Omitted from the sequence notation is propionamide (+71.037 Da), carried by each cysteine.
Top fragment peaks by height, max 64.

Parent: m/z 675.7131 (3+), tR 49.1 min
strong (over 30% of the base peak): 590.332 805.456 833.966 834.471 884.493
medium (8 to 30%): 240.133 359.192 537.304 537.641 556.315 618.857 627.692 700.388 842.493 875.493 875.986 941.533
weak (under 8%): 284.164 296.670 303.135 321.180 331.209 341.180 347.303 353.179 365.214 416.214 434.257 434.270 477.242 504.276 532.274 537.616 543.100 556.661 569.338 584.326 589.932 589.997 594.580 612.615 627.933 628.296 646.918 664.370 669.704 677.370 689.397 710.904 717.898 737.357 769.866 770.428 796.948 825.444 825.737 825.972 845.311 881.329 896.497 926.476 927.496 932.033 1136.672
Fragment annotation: 240.13 -> b3-H2O, 321.18 -> y3, 341.18 -> b4-H2O, 359.19 -> b4, 416.21 -> b5, 434.26 -> y4, 590.00 -> y16+++, 618.86 -> y11++, 627.69 -> y17+++, 669.70 -> prec-H2O+++, 700.39 -> y12++, 796.95 -> y14-NH3++, 805.46 -> y14++, 825.44 -> y15-NH3++, 833.97 -> y15++, 834.47 -> y15++ M+1, 842.49 -> y8, 875.49 -> y16-H2O++, 875.99 -> y16-NH3++, 884.49 -> y16++, 896.50 -> b17++, 932.03 -> y17-H2O++
Likeliest peptide: GSITGPLYTHRPPITISSK - firm
Modifications: none
Bonds covered: 10 of 18
Organism: Homo sapiens
Order not shown by the fragments: G1-S2, P6-L7, T9-R11, P12-T15, S18-K19

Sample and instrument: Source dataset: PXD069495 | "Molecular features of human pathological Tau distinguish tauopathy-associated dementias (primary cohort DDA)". Organism(s): Homo sapiens. Recorded for this sample: material: cerebral cortex; clinical group: chronic traumatic encephalopathy; extract: sarkosyl-insoluble fraction. The proteins underwent trypsin digestion. Spectra from timsTOF Pro.